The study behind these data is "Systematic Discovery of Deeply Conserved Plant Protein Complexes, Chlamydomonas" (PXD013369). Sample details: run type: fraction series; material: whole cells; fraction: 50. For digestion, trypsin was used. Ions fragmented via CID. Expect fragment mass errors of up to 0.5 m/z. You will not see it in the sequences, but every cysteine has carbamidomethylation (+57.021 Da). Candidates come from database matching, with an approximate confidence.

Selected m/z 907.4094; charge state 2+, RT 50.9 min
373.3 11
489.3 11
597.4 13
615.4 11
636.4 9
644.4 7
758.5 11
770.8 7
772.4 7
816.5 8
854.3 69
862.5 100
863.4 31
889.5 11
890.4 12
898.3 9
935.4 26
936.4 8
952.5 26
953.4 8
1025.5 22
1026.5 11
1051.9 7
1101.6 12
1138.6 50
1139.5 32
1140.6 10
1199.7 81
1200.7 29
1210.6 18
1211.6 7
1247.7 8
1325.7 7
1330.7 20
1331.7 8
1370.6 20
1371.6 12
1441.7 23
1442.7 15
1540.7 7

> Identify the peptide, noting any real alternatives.
CLVACANYPEFWQR (confidence 99%)

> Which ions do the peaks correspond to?
373.3 → b3
489.3 → y3
636.4 → y4
770.8 → y12 2+
772.4 → b7-NH3
862.5 → y6
863.4 → y6 iso1
898.3 → prec-H2O 2+
935.4 → b8-NH3
936.4 → b8-NH3 iso1
952.5 → b8
953.4 → b8 iso1
1025.5 → y7
1026.5 → y7 iso1
1139.5 → y8
1140.6 → y8 iso1
1210.6 → y9
1211.6 → y9 iso1
1325.7 → b11
1370.6 → y10
1371.6 → y10 iso1
1441.7 → y11
1442.7 → y11 iso1
1540.7 → y12

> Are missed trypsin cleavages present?
No, none.

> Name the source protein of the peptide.
Suppressor of forked domain-containing protein (CHLRE_16g670300v5, A0A2K3CU98), residues 397 to 410.

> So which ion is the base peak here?
m/z 862.5 = y6; the last 6 residues (PEFWQR), charge 1+.

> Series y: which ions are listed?
y3, y4, y6, y7, y8, y9, y10, y11 and y12.